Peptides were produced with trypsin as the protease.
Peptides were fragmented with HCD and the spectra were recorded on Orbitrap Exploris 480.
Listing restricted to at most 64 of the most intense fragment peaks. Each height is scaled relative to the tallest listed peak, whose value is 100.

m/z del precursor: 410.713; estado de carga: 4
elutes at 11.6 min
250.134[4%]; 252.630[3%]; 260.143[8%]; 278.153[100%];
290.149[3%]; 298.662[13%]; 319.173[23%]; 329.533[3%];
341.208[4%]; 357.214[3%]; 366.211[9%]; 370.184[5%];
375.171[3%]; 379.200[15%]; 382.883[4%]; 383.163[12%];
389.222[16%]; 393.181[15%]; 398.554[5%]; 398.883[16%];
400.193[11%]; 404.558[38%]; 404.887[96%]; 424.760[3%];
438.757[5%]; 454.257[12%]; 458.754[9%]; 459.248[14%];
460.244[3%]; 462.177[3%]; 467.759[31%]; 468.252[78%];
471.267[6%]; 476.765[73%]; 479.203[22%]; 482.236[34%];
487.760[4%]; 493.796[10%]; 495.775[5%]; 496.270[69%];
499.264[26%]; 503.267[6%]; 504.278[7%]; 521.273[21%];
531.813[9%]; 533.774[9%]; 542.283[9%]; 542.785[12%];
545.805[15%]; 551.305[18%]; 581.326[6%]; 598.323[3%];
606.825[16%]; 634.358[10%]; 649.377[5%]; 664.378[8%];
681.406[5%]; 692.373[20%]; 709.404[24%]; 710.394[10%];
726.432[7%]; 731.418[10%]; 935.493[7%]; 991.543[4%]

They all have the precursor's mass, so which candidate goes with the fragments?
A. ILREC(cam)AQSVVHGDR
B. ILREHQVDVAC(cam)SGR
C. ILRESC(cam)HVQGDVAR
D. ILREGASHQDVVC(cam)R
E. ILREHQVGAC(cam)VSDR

B; ILREHQVDVAC(cam)SGR. Per candidate, the matched b and y ions number 1 for A, 9 for B, 1 for C, 0 for D and 4 for E.

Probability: 99%
Marked peaks: 319.173 [y3], 389.222 [b6++], 438.757 [b7++], 462.177 [y4-NH3], 479.203 [y4], 487.760 [b8-NH3++], 496.270 [b8++], 545.805 [b9++], 581.326 [b10++], 649.377 [b5], 991.543 [b8]